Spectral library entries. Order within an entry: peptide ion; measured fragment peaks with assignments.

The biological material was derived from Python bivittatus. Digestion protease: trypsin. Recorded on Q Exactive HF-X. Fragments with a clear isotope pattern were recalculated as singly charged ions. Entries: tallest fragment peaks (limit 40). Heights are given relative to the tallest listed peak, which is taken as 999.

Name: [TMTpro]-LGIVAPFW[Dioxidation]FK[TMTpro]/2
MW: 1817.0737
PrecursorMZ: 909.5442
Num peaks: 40
230.170 206
232.177 43
233.180 71
305.214 187 tag ion
388.288 32
390.304 174 a1
418.298 361 b1
451.320 264 y1
463.198 73 internal PFW[Dioxidation]
475.320 415 b2
560.409 240 a3
588.404 576 b3
598.389 147 y2
610.266 44 internal PFW[Dioxidation]F
659.477 63 a4
687.472 606 b4
756.372 28
758.510 584 b5
799.431 163 y3-NH3
816.458 138 y3
827.406 43
831.414 27
900.445 151
905.461 98
963.525 69 y4
971.481 49
1042.568 29
1060.579 999 y5
1131.616 435 y6
1220.698 44 b8
1230.685 178 y7
1244.667 34
1343.768 31 y8
1367.770 33 b9
1400.791 155 y9
1588.918 48
1656.943 244
1661.960 587
1818.081 572 parent
2037.309 33
Est. probability: 90%